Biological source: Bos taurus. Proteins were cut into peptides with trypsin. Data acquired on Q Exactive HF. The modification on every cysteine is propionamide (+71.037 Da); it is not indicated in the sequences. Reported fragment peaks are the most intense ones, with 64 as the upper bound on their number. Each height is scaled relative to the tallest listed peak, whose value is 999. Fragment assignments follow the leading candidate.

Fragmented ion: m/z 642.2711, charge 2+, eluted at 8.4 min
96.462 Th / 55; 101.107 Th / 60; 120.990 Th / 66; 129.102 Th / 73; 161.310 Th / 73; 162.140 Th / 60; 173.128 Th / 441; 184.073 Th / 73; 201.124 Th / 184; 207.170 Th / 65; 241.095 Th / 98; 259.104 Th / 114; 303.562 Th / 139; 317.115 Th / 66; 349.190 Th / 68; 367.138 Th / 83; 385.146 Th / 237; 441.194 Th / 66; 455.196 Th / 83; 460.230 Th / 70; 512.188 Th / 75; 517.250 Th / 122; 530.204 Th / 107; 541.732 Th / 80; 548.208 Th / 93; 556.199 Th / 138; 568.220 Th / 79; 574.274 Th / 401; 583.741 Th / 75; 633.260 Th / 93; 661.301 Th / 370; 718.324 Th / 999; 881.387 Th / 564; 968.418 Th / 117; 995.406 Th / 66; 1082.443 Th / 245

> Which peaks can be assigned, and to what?
718.324: y10; 881.387: y11; 574.274: y8; 661.301: y9; 1082.443: y14; 385.146: b6-18; 517.250: y7; 968.418: y12; 259.104: b4; 241.095: b4-18; 548.208: b7-18; 633.260: precursor-18^2; 541.732: y14^2; 184.073: b3-18; 460.230: y6; 441.194: y11^2

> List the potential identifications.
#1 GSGGGSYGSGGGGGGGR (prob. 99%)